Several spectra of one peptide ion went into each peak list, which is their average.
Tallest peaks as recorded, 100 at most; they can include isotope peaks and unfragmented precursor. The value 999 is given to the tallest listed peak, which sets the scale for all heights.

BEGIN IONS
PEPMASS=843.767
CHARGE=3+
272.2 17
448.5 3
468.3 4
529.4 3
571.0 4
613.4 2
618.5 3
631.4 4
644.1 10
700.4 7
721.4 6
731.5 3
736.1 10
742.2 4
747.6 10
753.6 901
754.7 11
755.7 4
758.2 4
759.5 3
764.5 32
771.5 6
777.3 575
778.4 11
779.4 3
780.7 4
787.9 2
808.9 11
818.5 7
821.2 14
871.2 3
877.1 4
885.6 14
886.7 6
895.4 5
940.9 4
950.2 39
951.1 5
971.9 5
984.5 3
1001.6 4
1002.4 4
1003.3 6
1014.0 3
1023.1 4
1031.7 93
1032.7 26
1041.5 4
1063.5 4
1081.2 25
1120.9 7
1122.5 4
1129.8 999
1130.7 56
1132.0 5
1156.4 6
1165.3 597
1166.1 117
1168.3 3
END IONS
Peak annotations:
y20^3+: 753.6
y14^2+: 764.5
y21^3+: 777.3
y17^2+: 950.2
y18^2+: 1031.7
y19^2+: 1081.2
y20^2+: 1129.8
y21^2+: 1165.3
Possible peptides:
1. SLAPVYEELGALFEDHNDVLIGK	very high, 99%
PTMs: none
Organism: Schizosaccharomyces pombe

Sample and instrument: The sample material stems from Schizosaccharomyces pombe. MS/MS fragmentation: CID. The fragment scans are low resolution (about ±0.5 m/z).